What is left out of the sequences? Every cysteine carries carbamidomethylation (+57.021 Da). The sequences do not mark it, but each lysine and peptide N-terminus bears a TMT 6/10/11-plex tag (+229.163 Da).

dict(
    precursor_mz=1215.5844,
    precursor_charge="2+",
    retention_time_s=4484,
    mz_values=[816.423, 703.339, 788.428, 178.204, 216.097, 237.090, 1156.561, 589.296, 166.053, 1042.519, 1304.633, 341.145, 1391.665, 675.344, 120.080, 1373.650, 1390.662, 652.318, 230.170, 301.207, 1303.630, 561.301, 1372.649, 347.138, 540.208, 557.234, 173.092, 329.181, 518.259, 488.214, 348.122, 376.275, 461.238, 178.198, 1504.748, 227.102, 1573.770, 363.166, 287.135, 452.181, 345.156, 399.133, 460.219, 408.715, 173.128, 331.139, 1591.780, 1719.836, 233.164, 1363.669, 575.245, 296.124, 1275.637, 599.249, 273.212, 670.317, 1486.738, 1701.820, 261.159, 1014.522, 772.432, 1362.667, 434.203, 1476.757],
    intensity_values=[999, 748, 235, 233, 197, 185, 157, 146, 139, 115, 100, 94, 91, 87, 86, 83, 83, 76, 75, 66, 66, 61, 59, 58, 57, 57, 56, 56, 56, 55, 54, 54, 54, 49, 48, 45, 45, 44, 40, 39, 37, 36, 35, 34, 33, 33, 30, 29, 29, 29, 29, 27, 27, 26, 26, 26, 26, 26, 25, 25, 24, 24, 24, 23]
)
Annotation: 166.053 (y1 +M[+15.9949]) | 237.090 (y2 +A) | 452.181 (y4 +SQ) | 599.249 (y5 +F) | 301.207 (b1 +A) | 461.238 (b2 +C) | 518.259 (b3 +G) | 589.296 (b4 +A) | 703.339 (b5 +N) | 816.423 (b6 +L) | 1042.519 (b8 +PE) | 1156.561 (b9 +N) | 1303.630 (b10 +F) | 1390.662 (b11 +S) | 173.092 (y2-CH4SO) | 347.138 (y3-H2O) | 348.122 (y3-NH3) | 1372.649 (b11-H2O) | 1701.820 (b14-NH3) | 273.212 (a1) | 561.301 (a4) | 675.344 (a5) | 788.428 (a6) | 1014.522 (a8) | 1275.637 (a10) | 1362.667 (a11) | 216.097 (internal SQ) | 227.102 (internal PE) | 233.164 (internal IF-CO) | 261.159 (internal IF) | 287.135 (internal SQA) | 329.181 (internal ISQ) | 341.145 (internal PEN) | 345.156 (internal FSQ-H2O) | 363.166 (internal FSQ) | 434.203 (internal FSQA) | 488.214 (internal PENF) | 575.245 (internal PENFS) | 120.080 (F immonium) | 230.170 (whole tag) | 1304.633 (b10 iso1) | 1363.669 (a11 iso1) | 1373.650 (b11-H2O iso1) | 1391.665 (b11 iso1)
Hits:
* ACGANLPENFSISQIFSQAM[+15.9949]	almost certain, 99%
Precursor mass error: -0.6 ppm | Matched intensity: 83% | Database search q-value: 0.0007 | Measured neutral mass: 2429.154 Da | Specificity: one end was not made by the enzyme

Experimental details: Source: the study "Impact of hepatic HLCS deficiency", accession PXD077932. Organism(s): Mus musculus. The sample: run type: fraction series; material: liver; genotype: Hlcs floxed; time: 24 h fasted; tmt mix: eGFP-injected control and iCre-injected Hlcs liver knockout; fraction: 8. The digest was prepared with trypsin. Run on Orbitrap Fusion Lumos, fragmented with HCD.